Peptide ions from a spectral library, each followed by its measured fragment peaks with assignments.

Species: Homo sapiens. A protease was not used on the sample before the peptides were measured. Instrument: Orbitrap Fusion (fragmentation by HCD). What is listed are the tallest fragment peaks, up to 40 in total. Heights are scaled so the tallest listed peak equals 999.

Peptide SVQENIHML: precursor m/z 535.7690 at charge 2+
83.060(67)
84.044(226) imm E-H2O
84.081(220)
86.096(377) imm L/I
87.055(68) imm N
101.071(205) imm Q
110.071(241) imm H
129.066(115)
129.102(198)
132.102(70) y1
159.113(516) a2
187.108(181) b2
196.144(252)
197.129(258)
200.103(103)
214.155(278)
224.139(82)
242.150(106)
299.062(303)
400.202(126) y3
415.037(68)
417.246(70)
424.220(61)
433.713(72) y7-H2O²⁺
442.719(241) y7²⁺
470.763(79)
503.108(64)
518.294(292)
519.139(81)
527.307(999)
527.799(105)
605.268(61)
631.378(299)
717.389(59)
742.409(103)
756.370(121) y6
759.435(172)
830.473(757)
867.404(87) y7-NH3
884.428(230) y7
Match confidence: 99%

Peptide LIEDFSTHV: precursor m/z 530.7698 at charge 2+
84.044(134) imm E-H2O
84.081(99)
86.096(999) imm L/I
87.055(65)
101.071(121)
110.071(187) imm H
120.081(103) imm F
129.102(89)
132.102(113)
136.076(366)
169.097(58)
173.128(61)
187.144(89)
191.103(94)
199.181(348) a2
227.176(169) b2
229.118(65)
246.145(89)
249.160(205)
255.145(119) y2
277.155(95)
284.124(56)
297.156(87)
356.193(69) y3
374.204(86)
392.182(176)
466.213(62)
522.262(47)
522.755(65)
540.242(64)
560.271(100)
670.351(145)
688.329(211)
705.319(67) y6
785.377(49)
816.384(115)
834.360(348) y7
870.517(85)
930.429(99)
931.415(227)
Match confidence: 99%

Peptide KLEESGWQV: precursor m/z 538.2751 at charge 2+
84.044(524) imm E-H2O
84.081(835) imm K-NH3
86.096(476) imm L/I
101.071(426) imm Q
118.086(461) y1
129.066(85)
129.102(576)
130.065(607)
159.092(925) imm W
183.113(201)
187.087(239)
197.165(100)
228.134(320) y2-H2O
229.118(360) y2-NH3
242.187(106) b2
243.134(91) internal LE
244.108(96) internal GW
246.145(272) y2
371.229(186) b3
401.709(187)
415.706(397) b7²⁺
424.220(164)
465.738(119)
473.240(78)
479.735(913) b8²⁺
500.272(158) b4
529.270(166) prec-H2O²⁺
529.764(273) prec-NH3²⁺
587.304(128) b5
626.315(120) b6-H2O
644.325(576) b6
661.352(76)
720.286(83)
802.409(125) a7
812.391(121) b7-H2O
829.405(187)
830.404(999) b7
847.430(113)
929.454(86)
958.462(626) b8
Match confidence: 99%